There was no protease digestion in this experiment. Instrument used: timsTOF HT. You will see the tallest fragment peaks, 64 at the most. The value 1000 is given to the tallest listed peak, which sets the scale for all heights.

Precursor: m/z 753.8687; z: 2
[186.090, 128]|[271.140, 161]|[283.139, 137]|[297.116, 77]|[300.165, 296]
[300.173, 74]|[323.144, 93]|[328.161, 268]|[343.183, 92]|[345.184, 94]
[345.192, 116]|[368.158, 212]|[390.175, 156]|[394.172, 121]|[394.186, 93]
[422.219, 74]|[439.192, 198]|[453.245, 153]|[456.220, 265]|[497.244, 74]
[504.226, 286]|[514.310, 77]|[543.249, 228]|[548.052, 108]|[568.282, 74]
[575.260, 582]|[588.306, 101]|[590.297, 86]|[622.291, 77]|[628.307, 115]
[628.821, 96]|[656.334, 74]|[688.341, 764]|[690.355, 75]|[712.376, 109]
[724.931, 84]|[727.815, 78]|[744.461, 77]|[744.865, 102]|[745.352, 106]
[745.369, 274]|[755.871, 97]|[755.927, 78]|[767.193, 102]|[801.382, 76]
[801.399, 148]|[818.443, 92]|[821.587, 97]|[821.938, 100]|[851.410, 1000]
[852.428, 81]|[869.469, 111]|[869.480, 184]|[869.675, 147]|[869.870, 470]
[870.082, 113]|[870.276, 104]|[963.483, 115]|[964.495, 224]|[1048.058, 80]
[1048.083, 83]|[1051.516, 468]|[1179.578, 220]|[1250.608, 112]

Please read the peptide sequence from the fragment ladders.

The precursor ion at m/z 753.8687 carries charge 2+, so its neutral mass is 1505.723 Da.

Starting from water plus a proton (19.018), the y series reads from the C-terminus:
y? 390.175: +371.157 = a stretch that the mass alone does not identify
y? 504.226: +114.051 = N
y? 575.260: +71.034 = A
y? 688.341: +113.081 = L/I
y? 851.410: +163.069 = Y
y? 964.495: +113.085 = L/I
y? 1051.516: +87.021 = S
y? 1179.578: +128.062 = Q
y? 1250.608: +71.030 = A
Last y ion to MH+: 256.12 = perhaps Q + Q

b series, N-terminal end first, starting from the mass of a proton (1.007):
b? 186.090: +185.083 = a mass that would fit A + N, or G + Q
b? 328.161: +142.071 = perhaps A + A
b? 456.220: +128.059 = Q
b? 543.249: +87.029 = S
b? 656.334: +113.085 = L/I

Across the two ladders, b 186.090 to the complement of y 1250.608: 71.04 = A

Partial sequence: <185.083>AAQSLYLAN<371.157>. I and L are not distinguished.

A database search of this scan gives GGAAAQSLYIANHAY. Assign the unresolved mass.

185.083: GGA, 185.080 by calculation
371.157: HAY, 371.159 by calculation
The whole peptide comes to 1505.726 Da, against 1505.723 measured.

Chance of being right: 0.99
Peak identities: b_3 at 186.090 | int AAQ at 271.140 | a_5 at 300.165 | int ANH at 323.144 | b_5 at 328.161 | y_3 at 390.175 | int ANHA at 394.186 | b_6-NH3 at 439.192 | b_6 at 456.220 | y_4 at 504.226 | b_7 at 543.249 | y_5 at 575.260 | y_10^2 at 590.297 | b_8 at 656.334 | y_6 at 688.341 | prec-H2O^2 at 744.865 | prec-NH3^2 at 745.352 | b_9-H2O at 801.382 | y_7 at 851.410 | y_8 at 964.495 | y_9 at 1051.516 | y_10 at 1179.578 | y_11 at 1250.608